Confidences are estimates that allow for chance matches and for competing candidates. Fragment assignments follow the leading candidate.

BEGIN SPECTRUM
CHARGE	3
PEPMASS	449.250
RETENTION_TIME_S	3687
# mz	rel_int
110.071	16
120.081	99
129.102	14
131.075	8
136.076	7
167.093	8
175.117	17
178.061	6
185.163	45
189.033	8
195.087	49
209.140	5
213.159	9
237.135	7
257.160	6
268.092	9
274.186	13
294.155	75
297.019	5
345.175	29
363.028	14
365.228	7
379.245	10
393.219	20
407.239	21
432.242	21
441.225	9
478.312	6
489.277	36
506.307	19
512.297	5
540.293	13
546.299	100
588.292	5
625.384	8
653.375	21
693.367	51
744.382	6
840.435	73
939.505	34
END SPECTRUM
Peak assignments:
175.117: y1+ +R
274.186: y2+ +V
489.277: y5+ +GSA
546.299: y6+ +G
693.367: y7+ +F
840.435: y8+ +F
939.505: y9+ +V
213.159: b2+ +IV
407.239: b4+ +GH
506.307: b5+ +V
653.375: b6+ +F
257.160: y2-NH3+
185.163: a2+
379.245: a4+
478.312: a5+
625.384: a6+
167.093: int(GH-CO)
195.087: int(GH)
209.140: int(HV-CO)
237.135: int(HV)
294.155: int(VGH)
441.225: int(GHVF)
110.071: imm. H
120.081: imm. F
Putative IDs:
* IVGHVFFGGSAVR (confidence 99%)
PTMs: none; Formula: C63H96N18O15; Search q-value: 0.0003

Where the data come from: The protein sample was treated with trypsin for digestion. Mass spectrometer used: LTQ Orbitrap Elite.